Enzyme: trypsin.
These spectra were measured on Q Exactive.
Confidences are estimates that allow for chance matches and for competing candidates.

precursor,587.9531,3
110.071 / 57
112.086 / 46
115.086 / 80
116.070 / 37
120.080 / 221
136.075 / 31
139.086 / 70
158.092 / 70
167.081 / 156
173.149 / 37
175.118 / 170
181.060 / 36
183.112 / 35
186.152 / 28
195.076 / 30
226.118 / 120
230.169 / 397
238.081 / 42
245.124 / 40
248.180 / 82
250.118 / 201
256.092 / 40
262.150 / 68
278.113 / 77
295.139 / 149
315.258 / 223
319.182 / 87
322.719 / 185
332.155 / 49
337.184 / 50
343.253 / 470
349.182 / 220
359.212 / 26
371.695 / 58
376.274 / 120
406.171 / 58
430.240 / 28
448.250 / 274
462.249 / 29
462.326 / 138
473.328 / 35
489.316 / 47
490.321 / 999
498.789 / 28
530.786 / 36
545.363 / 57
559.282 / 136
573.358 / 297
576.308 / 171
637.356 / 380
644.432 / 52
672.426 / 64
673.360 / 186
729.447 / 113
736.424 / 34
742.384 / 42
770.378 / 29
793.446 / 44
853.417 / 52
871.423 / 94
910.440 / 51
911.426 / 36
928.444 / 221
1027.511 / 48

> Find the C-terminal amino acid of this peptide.
R, that is, arginine.

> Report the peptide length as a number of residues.
Residue count: 13.

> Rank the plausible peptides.
(+229.16)-IFM(+15.99)VGES(+79.97)PQVSSR, probability 0.99

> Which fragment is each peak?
{"175.118": "y1", "262.150": "y2", "349.182": "y3", "448.250": "y4", "576.308": "y5", "673.360": "y6", "337.184": "y6++", "343.253": "b1", "490.321": "b2", "637.356": "b3", "736.424": "b4", "793.446": "b5", "158.092": "y1-NH3", "245.124": "y2-NH3", "332.155": "y3-NH3", "430.240": "y4-H2O", "559.282": "y5-NH3", "742.384": "y7-H3PO4", "371.695": "y7-H3PO4++", "871.423": "y8-H3PO4", "928.444": "y9-H3PO4", "1027.511": "y10-H3PO4", "573.358": "b3-CH4SO", "672.426": "b4-CH4SO", "729.447": "b5-CH4SO", "315.258": "a1", "462.326": "a2", "226.118": "int(PQ)", "112.086": "imm R-NH3", "120.080": "imm F", "230.169": "tag ion"}